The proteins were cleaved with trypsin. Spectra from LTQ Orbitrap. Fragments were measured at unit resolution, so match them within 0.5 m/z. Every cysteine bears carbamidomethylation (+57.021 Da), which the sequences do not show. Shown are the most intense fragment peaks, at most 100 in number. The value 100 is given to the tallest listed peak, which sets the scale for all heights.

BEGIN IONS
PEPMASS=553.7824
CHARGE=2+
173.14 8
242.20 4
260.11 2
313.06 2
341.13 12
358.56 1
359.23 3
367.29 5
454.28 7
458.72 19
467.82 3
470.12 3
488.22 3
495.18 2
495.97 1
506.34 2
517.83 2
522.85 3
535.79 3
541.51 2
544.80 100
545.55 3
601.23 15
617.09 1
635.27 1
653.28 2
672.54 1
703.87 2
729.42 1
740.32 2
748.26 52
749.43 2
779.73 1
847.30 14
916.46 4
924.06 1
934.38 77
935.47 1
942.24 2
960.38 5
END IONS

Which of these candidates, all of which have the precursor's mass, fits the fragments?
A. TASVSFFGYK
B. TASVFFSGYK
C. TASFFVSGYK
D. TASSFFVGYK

B (TASVFFSGYK). The b and y ions that match come to 10 for A, 14 for B, 10 for C and 8 for D.

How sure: 99%
What each peak is: 544.80 -> precursor-H2O²⁺, 934.38 -> y8, 748.26 -> y6, 458.72 -> y8-H2O²⁺, 601.23 -> y5, 847.30 -> y7, 341.13 -> b4-H2O, 173.14 -> b2, 454.28 -> y4, 960.38 -> b9, 367.29 -> y3, 916.46 -> y8-H2O, 242.20 -> b3-H2O, 488.22 -> b5-H2O, 467.82 -> y8²⁺, 359.23 -> b4, 749.43 -> y6+i, 260.11 -> b3, 740.32 -> b7, 653.28 -> b6, 935.47 -> y8+i